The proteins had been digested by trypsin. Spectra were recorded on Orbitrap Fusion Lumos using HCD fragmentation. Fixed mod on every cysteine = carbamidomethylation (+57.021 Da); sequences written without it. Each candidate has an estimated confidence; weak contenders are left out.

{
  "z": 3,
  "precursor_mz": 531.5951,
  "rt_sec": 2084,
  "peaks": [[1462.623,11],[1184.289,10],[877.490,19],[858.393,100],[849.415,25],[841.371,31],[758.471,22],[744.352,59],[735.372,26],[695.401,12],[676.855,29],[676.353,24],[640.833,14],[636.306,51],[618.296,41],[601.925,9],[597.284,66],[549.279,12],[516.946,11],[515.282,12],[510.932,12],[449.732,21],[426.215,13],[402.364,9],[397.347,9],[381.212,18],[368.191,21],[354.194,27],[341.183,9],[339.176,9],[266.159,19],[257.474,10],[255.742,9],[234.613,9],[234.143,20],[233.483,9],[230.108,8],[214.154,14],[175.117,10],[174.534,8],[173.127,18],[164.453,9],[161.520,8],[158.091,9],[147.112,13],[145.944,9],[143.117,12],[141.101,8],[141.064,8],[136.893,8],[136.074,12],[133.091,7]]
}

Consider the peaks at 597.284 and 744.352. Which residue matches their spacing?
gap=147.068; residue=phenylalanine (F); residue mass=147.068

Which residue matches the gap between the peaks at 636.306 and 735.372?
The step is 99.066; valine (V) has residue mass 99.068 and matches it.

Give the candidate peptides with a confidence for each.
KHPDASVNFSEFSK, confident

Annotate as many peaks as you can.
| m/z | ion |
|---|---|
| 147.112 | y1+ |
| 234.143 | y2+ |
| 266.159 | b2+ |
| 368.191 | b7++ |
| 381.212 | y3+ |
| 549.279 | b5+ |
| 597.284 | y5+ |
| 618.296 | b6-H2O+ |
| 636.306 | b6+ |
| 735.372 | b7+ |
| 744.352 | y6+ |
| 841.371 | y7-NH3+ |
| 849.415 | b8+ |
| 858.393 | y7+ |